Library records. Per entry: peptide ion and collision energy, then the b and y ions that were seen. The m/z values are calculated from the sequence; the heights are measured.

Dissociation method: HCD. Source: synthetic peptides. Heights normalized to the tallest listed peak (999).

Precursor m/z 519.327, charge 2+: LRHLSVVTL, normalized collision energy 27
[132.102,110] (y1)
[233.150,849] (y2)
[270.192,30] (b2)
[304.187,150] (b5^2)
[332.218,60] (y3)
[353.722,370] (b6^2)
[403.256,450] (b7^2)
[407.251,30] (b3)
[453.780,370] (b8^2)
[462.785,20] (y8^2)
[520.335,120] (b4)
[607.367,190] (b5)
[706.436,739] (b6)
[768.461,10] (y7)
[805.504,999] (b7)
[906.552,130] (b8)
[924.562,30] (y8)

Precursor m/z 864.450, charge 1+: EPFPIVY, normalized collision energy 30
[227.103,220] (b2)
[281.150,509] (y2)
[374.171,190] (b3)
[471.224,160] (b4)
[491.286,999] (y4)
[584.308,240] (b5)
[638.355,200] (y5)
[683.376,150] (b6)

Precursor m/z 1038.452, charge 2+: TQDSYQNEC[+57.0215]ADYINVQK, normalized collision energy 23
[147.113,140] (y1)
[230.114,290] (b2)
[275.171,470] (y2)
[345.140,270] (b3)
[374.240,260] (y3)
[432.173,200] (b4)
[488.283,999] (y4)
[595.236,170] (b5)
[601.367,340] (y5)
[723.294,240] (b6)
[741.338,40] (y12^2)
[764.430,360] (y6)
[822.870,80] (y13^2)
[837.337,130] (b7)
[866.386,50] (y14^2)
[879.457,280] (y7)
[923.899,260] (y15^2)
[950.494,280] (y8)
[966.380,280] (b8)
[987.929,70] (y16^2)
[1110.525,669] (y9)
[1126.411,100] (b9)
[1197.448,100] (b10)
[1239.567,380] (y10)
[1312.475,190] (b11)
[1353.610,709] (y11)
[1475.538,120] (b12)
[1481.669,450] (y12)
[1588.622,290] (b13)
[1644.732,180] (y13)
[1702.665,80] (b14)
[1731.764,140] (y14)
[1801.733,180] (b15)
[1846.791,190] (y15)
[1929.792,50] (b16)